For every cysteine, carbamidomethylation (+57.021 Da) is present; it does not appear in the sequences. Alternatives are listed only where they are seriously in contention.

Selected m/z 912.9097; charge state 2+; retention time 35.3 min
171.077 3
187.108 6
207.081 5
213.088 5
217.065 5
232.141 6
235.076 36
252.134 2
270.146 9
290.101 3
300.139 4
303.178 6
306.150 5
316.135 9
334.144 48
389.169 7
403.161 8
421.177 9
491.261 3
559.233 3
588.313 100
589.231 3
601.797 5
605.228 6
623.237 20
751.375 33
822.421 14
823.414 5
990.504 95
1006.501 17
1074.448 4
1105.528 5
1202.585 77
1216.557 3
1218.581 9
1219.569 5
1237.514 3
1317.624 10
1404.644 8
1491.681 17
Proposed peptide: M(+15.99)SVSSDPDPAAYPSTAGR
Certainty: 99%
Alternatives: none
PTMs: oxidation on M1
Chemical formula: C75H117N21O30S
Precursor mass error: +2.9 ppm
Matched intensity: 90%
Observed mass: 1823.805 Da
Fragment ions: {"y2": 232.141, "y3": 303.178, "y5": 491.261, "y6": 588.313, "y7": 751.375, "y8": 822.421, "y10": 990.504, "y11": 1105.528, "y12": 1202.585, "y12^2": 601.797, "y13": 1317.624, "y14": 1404.644, "y15": 1491.681, "b2": 235.076, "b3": 334.144, "b4": 421.177, "b6": 623.237, "b11": 1074.448, "b12": 1237.514, "b2-64": 171.077, "b2-18": 217.065, "b3-64": 270.146, "b3-18": 316.135, "b6-18": 605.228, "a2": 207.081, "a3": 306.150, "int. SV": 187.108, "int. DP": 213.088, "int. SSD": 290.101, "int. VSSD": 389.169}

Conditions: Sample source (organism): Homo sapiens. enzyme=trypsin. The peptide ions were fragmented by HCD.